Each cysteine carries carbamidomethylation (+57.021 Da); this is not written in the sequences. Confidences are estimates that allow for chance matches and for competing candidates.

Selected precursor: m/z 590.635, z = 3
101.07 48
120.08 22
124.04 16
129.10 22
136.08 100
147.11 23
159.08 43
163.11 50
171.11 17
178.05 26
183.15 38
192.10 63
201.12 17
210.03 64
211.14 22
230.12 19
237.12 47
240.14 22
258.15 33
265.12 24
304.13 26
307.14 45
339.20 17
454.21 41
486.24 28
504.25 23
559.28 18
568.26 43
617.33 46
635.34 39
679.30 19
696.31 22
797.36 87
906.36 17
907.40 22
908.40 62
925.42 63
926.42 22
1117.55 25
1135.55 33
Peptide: YTGLSLPIQTQNFCK (very high, 99%)
Molecular formula: C79H124N20O24S; Monoisotopic mass: 1768.8818 Da
Labelled peaks: [(101.07, "Q immonium"), (120.08, "F immonium"), (129.10, "y1-H2O"), (136.08, "Y immonium"), (147.11, "y1"), (159.08, "internal-TG"), (171.11, "internal-GL"), (183.15, "internal-LP-CO"), (201.12, "internal-LS"), (211.14, "internal-LP"), (237.12, "a2"), (240.14, "internal-GLS-H2O"), (258.15, "internal-GLS"), (265.12, "b2"), (304.13, "b3-H2O"), (307.14, "y2"), (339.20, "internal-PIQ"), (454.21, "y3"), (504.25, "b5-H2O"), (559.28, "y9-H2O^2"), (568.26, "y4"), (617.33, "b6-H2O"), (635.34, "b6"), (679.30, "y5-NH3"), (696.31, "y5"), (797.36, "y6"), (907.40, "y7-H2O"), (908.40, "y7-NH3"), (925.42, "y7"), (1117.55, "y9-H2O"), (1135.55, "y9")]

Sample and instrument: Digest: trypsin. The mass spectrometer used was Q Exactive, with HCD as the fragmentation method.